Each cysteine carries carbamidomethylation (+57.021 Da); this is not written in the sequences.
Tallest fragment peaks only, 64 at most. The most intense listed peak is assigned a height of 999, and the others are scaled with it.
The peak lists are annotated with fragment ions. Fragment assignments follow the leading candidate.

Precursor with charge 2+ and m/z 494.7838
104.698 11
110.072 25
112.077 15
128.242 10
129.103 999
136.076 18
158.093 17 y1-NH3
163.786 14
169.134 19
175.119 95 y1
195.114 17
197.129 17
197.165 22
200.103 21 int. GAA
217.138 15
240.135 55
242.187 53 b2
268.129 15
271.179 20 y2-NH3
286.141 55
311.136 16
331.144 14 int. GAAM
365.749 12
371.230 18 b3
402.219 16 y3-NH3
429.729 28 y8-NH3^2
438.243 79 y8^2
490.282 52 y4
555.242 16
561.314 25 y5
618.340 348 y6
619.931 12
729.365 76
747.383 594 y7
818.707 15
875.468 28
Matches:
#1 IKEGAAMIR [99%]
Molecular formula: C42H77N13O12S
Monoisotopic mass: 987.5535 Da
Precursor error: -0.5 ppm
Matched intensity: 48%
Backbone bonds with an ion: 6 of 8
Species: Neurospora crassa
Order taken from the database: A6-I8

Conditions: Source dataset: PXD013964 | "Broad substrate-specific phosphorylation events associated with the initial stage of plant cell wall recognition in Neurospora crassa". The sample under study is from Neurospora crassa. Sample details: strain: FGSC 2489; genotype: wild type; medium: Vogel's salts, pre-grown on 2% sucrose; treatment: D-xylose; dose: 2 mM; time: 2 minute. Cleaved with trypsin. Source instrument: Q Exactive.